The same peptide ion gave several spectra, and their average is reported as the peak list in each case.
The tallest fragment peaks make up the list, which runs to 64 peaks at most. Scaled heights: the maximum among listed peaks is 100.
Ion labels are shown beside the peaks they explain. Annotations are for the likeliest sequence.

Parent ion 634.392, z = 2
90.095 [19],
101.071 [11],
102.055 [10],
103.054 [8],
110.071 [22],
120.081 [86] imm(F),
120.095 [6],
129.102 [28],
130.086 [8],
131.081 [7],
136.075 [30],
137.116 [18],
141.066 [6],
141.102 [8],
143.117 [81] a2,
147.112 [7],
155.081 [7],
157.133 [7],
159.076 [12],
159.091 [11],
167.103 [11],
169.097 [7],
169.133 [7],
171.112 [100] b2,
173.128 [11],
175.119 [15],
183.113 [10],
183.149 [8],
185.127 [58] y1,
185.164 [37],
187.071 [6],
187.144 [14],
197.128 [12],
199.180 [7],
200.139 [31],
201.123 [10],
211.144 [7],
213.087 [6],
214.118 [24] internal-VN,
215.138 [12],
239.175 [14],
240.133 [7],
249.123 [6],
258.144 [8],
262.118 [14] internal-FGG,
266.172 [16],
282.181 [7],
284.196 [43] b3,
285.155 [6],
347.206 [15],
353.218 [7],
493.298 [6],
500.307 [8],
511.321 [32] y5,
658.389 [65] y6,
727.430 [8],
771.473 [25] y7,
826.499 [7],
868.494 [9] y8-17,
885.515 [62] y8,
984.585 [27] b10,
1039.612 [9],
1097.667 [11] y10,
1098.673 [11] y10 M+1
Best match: AVLVNIFGGIVR(+10)
Estimated probability: 99%
Modifications: a heavy SILAC label on R12
Elemental formula: C53[13C]6H100N12[15N]4O14
Matched intensity: 54%
Bonds covered: 8 of 11
Protein match: Succinate--CoA ligase [ADP-forming] subunit beta (sucC, P0A836)
Species: Escherichia coli
Order not shown by the fragments: A1-V2, G8-I10

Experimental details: Organism(s): Escherichia coli. Method used for fragmentation: HCD.